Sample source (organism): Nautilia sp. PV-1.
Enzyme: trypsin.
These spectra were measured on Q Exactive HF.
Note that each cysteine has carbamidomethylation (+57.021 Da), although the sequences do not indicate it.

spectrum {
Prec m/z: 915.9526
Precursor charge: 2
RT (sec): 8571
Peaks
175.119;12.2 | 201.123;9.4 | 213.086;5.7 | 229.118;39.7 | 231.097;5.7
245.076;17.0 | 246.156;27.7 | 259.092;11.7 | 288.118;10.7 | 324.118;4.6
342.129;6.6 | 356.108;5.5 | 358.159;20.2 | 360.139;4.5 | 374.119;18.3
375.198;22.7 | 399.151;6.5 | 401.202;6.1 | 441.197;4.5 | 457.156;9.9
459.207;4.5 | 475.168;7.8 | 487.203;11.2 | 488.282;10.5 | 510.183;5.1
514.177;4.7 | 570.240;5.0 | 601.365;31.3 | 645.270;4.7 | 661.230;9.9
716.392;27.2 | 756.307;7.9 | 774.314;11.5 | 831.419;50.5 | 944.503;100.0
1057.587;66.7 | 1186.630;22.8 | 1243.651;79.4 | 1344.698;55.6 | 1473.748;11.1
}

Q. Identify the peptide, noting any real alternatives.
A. IDEETGEILDDLIEAR (99%)

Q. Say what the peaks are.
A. 944.503: y8 | 1243.651: y11 | 1057.587: y9 | 1344.698: y12 | 831.419: y7 | 229.118: b2 | 601.365: y5 | 246.156: y2 | 716.392: y6 | 1186.630: y10 | 375.198: y3 | 358.159: b3 | 374.119: int(DEE) | 245.076: int(DE) | 175.119: y1 | 259.092: int(EE) | 774.314: b7 | 487.203: b4 | 1473.748: y13 | 288.118: int(ETG) | 488.282: y4 | 201.123: a2 | 756.307: b7-H2O | 475.168: int(DEET) | 342.129: int(EET-H2O) | 401.202: int(TGEI) | 231.097: int(ET) | 213.086: int(ET-H2O) | 356.108: int(DEE-H2O) | 570.240: b5-H2O | 645.270: b6 | 459.207: a4 | 360.139: int(EET)